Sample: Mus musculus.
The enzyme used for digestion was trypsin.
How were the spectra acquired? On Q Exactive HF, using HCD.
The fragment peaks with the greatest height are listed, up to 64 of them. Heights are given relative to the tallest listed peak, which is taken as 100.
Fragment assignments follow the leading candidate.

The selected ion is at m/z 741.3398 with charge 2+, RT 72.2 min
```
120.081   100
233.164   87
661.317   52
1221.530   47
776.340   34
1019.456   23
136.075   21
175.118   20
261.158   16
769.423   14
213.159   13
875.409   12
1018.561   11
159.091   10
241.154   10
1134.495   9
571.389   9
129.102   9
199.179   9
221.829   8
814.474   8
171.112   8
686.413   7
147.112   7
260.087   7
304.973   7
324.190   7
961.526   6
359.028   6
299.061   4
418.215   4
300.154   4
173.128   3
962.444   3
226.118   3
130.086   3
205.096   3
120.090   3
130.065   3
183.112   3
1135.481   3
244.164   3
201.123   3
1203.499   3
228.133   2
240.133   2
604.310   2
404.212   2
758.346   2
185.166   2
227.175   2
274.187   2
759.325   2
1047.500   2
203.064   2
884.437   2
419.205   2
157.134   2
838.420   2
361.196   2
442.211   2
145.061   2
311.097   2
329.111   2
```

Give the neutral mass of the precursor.
M = (m/z − 1.00728) × 2 = 1480.665 Da.

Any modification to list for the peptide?
Yes, it has deamidation on N8.

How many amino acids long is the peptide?
Peptide length = 13 residues.

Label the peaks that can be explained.
m/z 120.081: F immonium
m/z 145.061: internal-GS
m/z 159.091: W immonium
m/z 173.128: internal-IS-CO
m/z 175.118: y1
m/z 183.112: internal-IS-H2O
m/z 201.123: internal-IS
m/z 203.064: internal-SD
m/z 233.164: a2
m/z 260.087: internal-SDG
m/z 261.158: b2
m/z 361.196: y2
m/z 418.215: y3
m/z 661.317: y5
m/z 759.325: y6-NH3
m/z 776.340: y6
m/z 875.409: y7
m/z 962.444: y8
m/z 1019.456: y9
m/z 1134.495: y10
m/z 1203.499: y11-H2O
m/z 1221.530: y11

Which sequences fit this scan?
FISDGSVN(deam)GWGWR - confident